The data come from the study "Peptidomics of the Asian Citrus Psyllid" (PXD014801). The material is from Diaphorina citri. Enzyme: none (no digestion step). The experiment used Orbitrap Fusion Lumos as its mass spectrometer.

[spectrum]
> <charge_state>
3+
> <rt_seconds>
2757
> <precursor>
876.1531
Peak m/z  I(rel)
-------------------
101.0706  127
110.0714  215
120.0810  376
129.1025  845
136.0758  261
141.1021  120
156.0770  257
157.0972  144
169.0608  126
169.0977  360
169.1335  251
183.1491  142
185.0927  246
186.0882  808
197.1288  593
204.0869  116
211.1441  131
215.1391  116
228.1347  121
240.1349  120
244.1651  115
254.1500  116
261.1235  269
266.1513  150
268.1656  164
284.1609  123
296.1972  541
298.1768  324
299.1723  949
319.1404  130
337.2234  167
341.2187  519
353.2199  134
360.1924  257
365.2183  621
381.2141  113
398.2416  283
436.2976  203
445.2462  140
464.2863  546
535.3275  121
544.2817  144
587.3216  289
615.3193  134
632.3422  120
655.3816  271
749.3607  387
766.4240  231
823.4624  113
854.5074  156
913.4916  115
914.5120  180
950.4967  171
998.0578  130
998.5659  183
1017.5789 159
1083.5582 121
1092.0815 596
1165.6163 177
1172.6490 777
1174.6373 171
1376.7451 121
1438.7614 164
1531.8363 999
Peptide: ANLVYAPAPVVPYVPVVKPVAYYH (confidence 90%)
Molecular formula: C130H192N28O30
Mass error: +0.6 ppm
Explained intensity: 51%
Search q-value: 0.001
From protein: Extensin-1-like (LOC103511705, A0A1S3D574)
Location: 105-128
Observed mass: 2625.437 Da
Ion assignments:
1531.8363 → y13
299.1723 → b3
186.0882 → b2
1172.6490 → y10
365.2183 → PAPV internal
464.2863 → PAPVV internal
296.1972 → PVV internal
749.3607 → y6
398.2416 → b4
655.3816 → PVVPYV internal
136.0758 → Imm-Y
360.1924 → VPY internal
156.0770 → y1
766.4240 → y13^2
110.0714 → Imm-H
998.5659 → y18^2 M+1
268.1656 → APV internal
266.1513 → PAP internal
544.2817 → b5-NH3
615.3193 → b6-NH3
998.0578 → y18^2
319.1404 → y2
169.0608 → b2-NH3
632.3422 → b6
240.1349 → APA internal
381.2141 → b4-NH3